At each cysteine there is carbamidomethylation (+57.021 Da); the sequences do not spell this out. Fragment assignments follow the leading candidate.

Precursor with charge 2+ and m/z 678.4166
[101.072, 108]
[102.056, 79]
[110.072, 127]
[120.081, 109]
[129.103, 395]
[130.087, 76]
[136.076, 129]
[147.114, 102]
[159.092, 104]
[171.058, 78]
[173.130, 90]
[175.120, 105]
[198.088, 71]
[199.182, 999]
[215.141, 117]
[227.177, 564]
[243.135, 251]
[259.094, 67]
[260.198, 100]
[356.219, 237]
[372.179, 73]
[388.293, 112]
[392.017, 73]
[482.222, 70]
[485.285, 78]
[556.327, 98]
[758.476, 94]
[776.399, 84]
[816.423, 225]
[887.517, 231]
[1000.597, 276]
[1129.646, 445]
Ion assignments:
mz,ion
147.114,y1
260.198,y2
388.293,y3
758.476,y6
887.517,y7
1000.597,y8
1129.646,y9
227.177,b2
356.219,b3
129.103,y1-H2O
130.087,y1-NH3
556.327,y9-H2O^2
199.182,a2
215.141,LE-CO internal
243.135,LE internal
259.094,EE internal
372.179,ELE internal
101.072,Imm-Q
102.056,Imm-E
Best candidate: ILELEEQLKLK
Reliability: 99%
Not ruled out: -
Mods: none | Calculated monoisotopic mass: 1354.8072 Da | Matched intensity: 77% | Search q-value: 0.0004 | Taxon: Dictyostelium discoideum | Precursor neutral mass: 1354.819 Da | Order not shown by the fragments: E6-L8

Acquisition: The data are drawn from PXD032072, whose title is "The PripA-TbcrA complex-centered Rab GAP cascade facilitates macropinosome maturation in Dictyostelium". Sample from Dictyostelium discoideum. Protease for the digest: trypsin. Tandem mass spectra were obtained on Q Exactive by means of HCD fragmentation.